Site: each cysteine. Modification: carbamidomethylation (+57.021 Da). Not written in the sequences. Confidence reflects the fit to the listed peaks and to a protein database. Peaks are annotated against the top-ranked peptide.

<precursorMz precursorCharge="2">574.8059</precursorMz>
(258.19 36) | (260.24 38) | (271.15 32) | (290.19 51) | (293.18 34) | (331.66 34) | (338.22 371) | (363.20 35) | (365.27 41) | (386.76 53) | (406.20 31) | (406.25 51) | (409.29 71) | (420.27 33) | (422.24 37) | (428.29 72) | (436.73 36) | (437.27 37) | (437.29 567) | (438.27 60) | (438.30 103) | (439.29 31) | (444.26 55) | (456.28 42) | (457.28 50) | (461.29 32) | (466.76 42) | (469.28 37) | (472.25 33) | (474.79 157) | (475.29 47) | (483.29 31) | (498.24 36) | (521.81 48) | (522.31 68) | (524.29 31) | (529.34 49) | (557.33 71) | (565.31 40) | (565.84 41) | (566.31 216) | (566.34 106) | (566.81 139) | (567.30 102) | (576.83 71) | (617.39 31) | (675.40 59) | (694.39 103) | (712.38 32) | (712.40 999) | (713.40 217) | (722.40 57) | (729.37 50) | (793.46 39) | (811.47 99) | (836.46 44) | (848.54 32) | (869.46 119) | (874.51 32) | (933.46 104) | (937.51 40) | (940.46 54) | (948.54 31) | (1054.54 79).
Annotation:
  457.28 y4
  712.40 y7 +PGT
  811.47 y8 +V
  948.54 y9 +H
  474.79 y9^2+
  338.22 b3 +TVH
  437.29 b4 +V
  694.39 y7-H2O
  874.51 b9-H2O
  409.29 a4
  438.27 b4 iso1
  713.40 y7 iso1
Top candidate: TVHVPGTTVTH
Est. probability: 99%
Runners-up: nothing close
Modified residues: none | Precursor mass error: -1.2 ppm | Cleavages seen: 4 of 10 | From protein: Transcriptional modulator WTM1 (WTM1, Q12363) | Protein positions: 217-227 | Protein's organism: Saccharomyces cerevisiae | Termini: one end was not made by the enzyme

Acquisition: This one is from Saccharomyces cerevisiae. Experimental condition: strain: BY4741; material: isolated vacuoles; genotype: wild type; time: stationary phase. Proteins were digested with trypsin. Low-resolution MS/MS; allow 0.5 m/z on fragment masses.